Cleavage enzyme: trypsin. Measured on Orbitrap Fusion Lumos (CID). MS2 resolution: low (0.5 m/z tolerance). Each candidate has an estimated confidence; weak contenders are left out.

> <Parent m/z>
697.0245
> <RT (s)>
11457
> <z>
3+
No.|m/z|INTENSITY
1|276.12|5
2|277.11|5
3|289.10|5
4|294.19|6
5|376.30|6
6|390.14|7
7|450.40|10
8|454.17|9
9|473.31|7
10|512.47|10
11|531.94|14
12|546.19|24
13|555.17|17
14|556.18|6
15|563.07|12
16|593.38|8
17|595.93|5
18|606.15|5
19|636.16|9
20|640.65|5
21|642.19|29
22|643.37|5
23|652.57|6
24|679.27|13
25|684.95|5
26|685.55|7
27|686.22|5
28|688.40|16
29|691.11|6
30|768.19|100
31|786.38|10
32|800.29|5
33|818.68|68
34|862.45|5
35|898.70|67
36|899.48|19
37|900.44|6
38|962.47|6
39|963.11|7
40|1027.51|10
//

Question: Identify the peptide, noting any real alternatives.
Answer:
* [+229.1629]-ANLEELYDK[+229.1629]TC[+57.0215]QF | 99%

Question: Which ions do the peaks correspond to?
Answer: 276.12: y2-H2O; 277.11: y2-NH3; 294.19: y2; 450.40: b6++; 454.17: y3; 531.94: b7++; 555.17: y4; 556.18: y4 isotope; 595.93: y7++; 652.57: y8++; 768.19: b9++; 786.38: b5; 818.68: b10++; 898.70: b11++; 962.47: b12++; 1027.51: y6

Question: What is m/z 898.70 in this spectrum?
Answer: At m/z 898.70 the ion is b11++, which denotes the first 11 residues (ANLEELYDKTC), charge 2+.